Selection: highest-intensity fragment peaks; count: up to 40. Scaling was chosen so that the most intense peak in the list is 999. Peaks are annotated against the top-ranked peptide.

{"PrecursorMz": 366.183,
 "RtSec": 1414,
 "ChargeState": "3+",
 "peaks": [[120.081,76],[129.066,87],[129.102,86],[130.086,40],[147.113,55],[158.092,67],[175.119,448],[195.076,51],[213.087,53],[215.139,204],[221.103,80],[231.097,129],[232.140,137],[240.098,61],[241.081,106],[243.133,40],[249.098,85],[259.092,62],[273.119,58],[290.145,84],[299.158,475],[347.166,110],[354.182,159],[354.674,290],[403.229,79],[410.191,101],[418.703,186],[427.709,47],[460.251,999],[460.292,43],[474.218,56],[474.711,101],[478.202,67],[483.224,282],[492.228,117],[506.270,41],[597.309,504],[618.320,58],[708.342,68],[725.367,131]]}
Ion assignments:
460.251 y4
597.309 y5
299.158 y5++
175.119 y1
354.674 y6-NH3++
483.224 y8-H2O++
215.139 a2
418.703 y7-H2O++
354.182 y6-H2O++
725.367 y6
231.097 EE-CO internal
492.228 y8++
241.081 EE-H2O internal
290.145 y2
403.229 y3
708.342 y6-NH3
158.092 y1-NH3
259.092 EE internal
273.119 y2-NH3
427.709 y7++
243.133 b2
Peptide: LEEQHGLDR
Confidence in the match: 0.99
PTMs: none; Formula: C45H73N15O17; Calculated monoisotopic mass: 1095.5309 Da; Matched intensity: 77%; Bond coverage: 8 of 8; From protein: Pre-mRNA-splicing factor SYF1 (AXG93_2036s1020, A0A176VVV3); Residues: 638-646; Organism: Marchantia polymorpha; Residues whose order the peaks leave open: none

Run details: The sample was sourced from Marchantia polymorpha. Protein digestion was performed with trypsin. Instrument and fragmentation method: Orbitrap Exploris 480, HCD.